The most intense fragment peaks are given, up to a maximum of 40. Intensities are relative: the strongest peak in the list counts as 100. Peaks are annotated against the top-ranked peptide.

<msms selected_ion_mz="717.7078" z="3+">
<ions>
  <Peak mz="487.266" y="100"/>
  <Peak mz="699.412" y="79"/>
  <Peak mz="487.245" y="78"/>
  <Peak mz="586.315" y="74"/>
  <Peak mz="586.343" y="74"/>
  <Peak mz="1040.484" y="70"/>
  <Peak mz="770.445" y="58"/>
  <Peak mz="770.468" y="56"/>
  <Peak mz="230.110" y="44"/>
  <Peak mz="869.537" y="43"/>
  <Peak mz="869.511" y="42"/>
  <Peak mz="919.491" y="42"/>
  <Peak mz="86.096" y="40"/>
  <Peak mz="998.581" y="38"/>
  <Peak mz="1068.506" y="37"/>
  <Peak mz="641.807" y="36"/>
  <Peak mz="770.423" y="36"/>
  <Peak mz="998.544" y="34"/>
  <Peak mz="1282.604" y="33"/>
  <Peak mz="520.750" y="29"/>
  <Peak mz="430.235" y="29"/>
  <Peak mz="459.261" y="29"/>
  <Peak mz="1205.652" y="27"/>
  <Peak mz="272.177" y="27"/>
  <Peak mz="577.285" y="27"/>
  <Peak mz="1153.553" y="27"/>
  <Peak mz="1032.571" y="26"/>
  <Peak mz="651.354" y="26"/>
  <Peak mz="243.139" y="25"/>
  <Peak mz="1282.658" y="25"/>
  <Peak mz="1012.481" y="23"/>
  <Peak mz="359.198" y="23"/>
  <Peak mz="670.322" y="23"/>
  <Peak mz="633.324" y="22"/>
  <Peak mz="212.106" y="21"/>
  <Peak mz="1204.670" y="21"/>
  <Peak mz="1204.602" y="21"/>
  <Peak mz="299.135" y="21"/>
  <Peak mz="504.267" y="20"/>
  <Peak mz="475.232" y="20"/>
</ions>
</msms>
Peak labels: 770.445 y6; 869.511 y7 +V; 998.581 y8 +E; 1040.484 b9; 1153.553 b10 +I; 1282.604 b11 +E; 86.096 immonium L/I
Candidates: {"YGEPITSEYIEVPLQEKR": 0.60, "none of these": 0.40}
Precursor neutral mass: 2150.102 Da

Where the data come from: The sample analysed here came from Homo sapiens. Enzyme: trypsin. For these measurements the instrument was TripleTOF 5600.